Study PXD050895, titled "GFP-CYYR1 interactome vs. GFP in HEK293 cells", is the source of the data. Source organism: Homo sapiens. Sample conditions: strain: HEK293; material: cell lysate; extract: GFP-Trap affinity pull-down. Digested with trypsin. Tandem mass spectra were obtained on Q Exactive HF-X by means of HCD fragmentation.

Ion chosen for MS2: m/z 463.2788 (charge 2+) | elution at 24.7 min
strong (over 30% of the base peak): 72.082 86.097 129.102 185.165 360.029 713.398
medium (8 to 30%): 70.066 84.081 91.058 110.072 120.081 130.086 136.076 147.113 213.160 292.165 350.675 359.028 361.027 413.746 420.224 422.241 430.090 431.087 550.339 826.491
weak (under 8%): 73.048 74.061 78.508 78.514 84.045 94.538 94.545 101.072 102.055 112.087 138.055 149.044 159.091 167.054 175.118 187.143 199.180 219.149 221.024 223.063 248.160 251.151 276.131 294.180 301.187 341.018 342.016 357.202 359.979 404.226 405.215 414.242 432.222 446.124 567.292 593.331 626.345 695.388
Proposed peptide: VIYKQFK (0.99)
Molecular formula: C46H72N10O10; Calculated mass: 924.5433 Da; Precursor mass error: -0.3 ppm; Intensity explained: 64%; Bond coverage: 6 of 6; Species: Homo sapiens; Order taken from the database: none
Assigned peaks:
72.082 imm V
84.045 imm Q-NH3
84.081 imm K-NH3
86.097 imm L/I
101.072 imm Q
120.081 imm F
129.102 y1-H2O
130.086 y1-NH3
136.076 imm Y
147.113 y1
185.165 a2
213.160 b2
292.165 internal YK
294.180 y2
357.202 y5²⁺
404.226 y3-H2O
405.215 y3-NH3
413.746 y6²⁺
420.224 internal YKQ
422.241 y3
550.339 y4
567.292 internal YKQF
713.398 y5
826.491 y6